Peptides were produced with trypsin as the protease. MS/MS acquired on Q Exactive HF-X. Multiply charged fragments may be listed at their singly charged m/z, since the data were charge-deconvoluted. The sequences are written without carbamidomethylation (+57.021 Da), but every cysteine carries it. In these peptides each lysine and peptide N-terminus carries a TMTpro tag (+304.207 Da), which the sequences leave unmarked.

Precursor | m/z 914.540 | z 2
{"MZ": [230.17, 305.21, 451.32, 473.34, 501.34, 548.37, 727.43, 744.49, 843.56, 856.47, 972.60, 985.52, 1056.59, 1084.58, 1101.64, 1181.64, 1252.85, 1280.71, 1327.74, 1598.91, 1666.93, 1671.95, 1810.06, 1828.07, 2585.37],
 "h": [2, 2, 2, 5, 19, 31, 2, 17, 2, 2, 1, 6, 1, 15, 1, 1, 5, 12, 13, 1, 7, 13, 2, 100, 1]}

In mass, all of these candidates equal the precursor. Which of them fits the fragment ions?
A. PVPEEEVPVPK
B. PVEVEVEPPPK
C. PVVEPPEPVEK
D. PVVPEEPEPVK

Option A: PVPEEEVPVPK. b and y ion matches: 14 for A, 5 for B, 3 for C and 4 for D.

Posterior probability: 0.99
Peak assignments:
1828.07 → precursor
548.37 → y2
501.34 → b2
744.49 → y4
1084.58 → b7
1327.74 → y9
1280.71 → b9
985.52 → b6
473.34 → a2
305.21 → cleaved tag
727.43 → b4
843.56 → y5
856.47 → b5
451.32 → y1
1181.64 → b8
1056.59 → a7
1101.64 → y7
972.60 → y6